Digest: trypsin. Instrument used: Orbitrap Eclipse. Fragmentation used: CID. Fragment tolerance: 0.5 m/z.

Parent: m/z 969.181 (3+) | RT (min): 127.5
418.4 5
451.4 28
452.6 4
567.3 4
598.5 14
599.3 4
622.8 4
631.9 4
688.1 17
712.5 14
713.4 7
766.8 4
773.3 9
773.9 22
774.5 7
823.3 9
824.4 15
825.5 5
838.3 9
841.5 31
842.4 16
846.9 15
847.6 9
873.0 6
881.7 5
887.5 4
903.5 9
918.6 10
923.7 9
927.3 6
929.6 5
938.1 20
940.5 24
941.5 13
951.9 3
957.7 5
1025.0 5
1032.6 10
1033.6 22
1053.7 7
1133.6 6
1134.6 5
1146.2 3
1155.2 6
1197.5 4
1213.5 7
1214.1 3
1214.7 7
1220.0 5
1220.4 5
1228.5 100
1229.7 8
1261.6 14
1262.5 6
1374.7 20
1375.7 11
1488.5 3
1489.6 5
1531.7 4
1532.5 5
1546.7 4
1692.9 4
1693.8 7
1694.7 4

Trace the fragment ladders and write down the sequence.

A precursor at m/z 969.181 with charge 3+ means a neutral mass of 2904.521 Da.

The y ladder begins at 19.018 (water plus a proton) and is read from the C-terminus:
y1 451.4: +432.4 = K(+304.21)
y2 598.5: +147.1 = F
y3 712.5: +114.0 = N
y4 841.5: +129.0 = E
y5 940.5: +99.0 = V
y6 1053.7: +113.2 = L/I
y7 1213.5: +159.8 = C(+57.02)
y? 1531.7: +318.2 = a gap, left open
From the last y ion up to MH+: 1373.8 = a gap, left open

Stepping through the b ions from the N-terminus, beginning from a proton (1.007):
b1 418.4: +417.4 = L/I with the terminal +304.21
b? 774.5: +356.1 = a gap, left open
b? 903.5: +129.0 = E
b? 1032.6: +129.1 = E
b? 1133.6: +101.0 = T
b? 1261.6: +128.0 = Q
b? 1374.7: +113.1 = L/I
b? 1692.9: +318.2 = a gap, left open

The steps fix [TMTpro]-L{356.1}EETQL{318.2}C[Carbamidomethyl]LVENFK[TMTpro], where a mass stands for residues that they leave open. L = Leu or Ile.

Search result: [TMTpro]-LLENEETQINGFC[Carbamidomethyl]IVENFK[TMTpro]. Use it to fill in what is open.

Gap 356.1 -> LEN (356.170)
Gap 318.2 -> NGF (318.133)
Its calculated mass is 2904.519 Da, and the precursor gives 2904.521.

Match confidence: 0.99
Peak labels:
* 418.4 = b1
* 451.4 = y1
* 452.6 = y1 isotope
* 598.5 = y2
* 599.3 = y2 isotope
* 688.1 = b9++
* 712.5 = y3
* 713.4 = y3 isotope
* 773.3 = b11++
* 774.5 = b4
* 823.3 = y11++
* 824.4 = y4-NH3
* 825.5 = y4-NH3 isotope
* 841.5 = y4
* 842.4 = y4 isotope
* 846.9 = b12++
* 903.5 = b5
* 940.5 = y5
* 941.5 = y5 isotope
* 1032.6 = b6
* 1053.7 = y6
* 1133.6 = b7
* 1213.5 = y7
* 1228.5 = b18++
* 1261.6 = b8
* 1262.5 = b8 isotope
* 1374.7 = b9
* 1375.7 = b9 isotope
* 1531.7 = y10
* 1692.9 = b12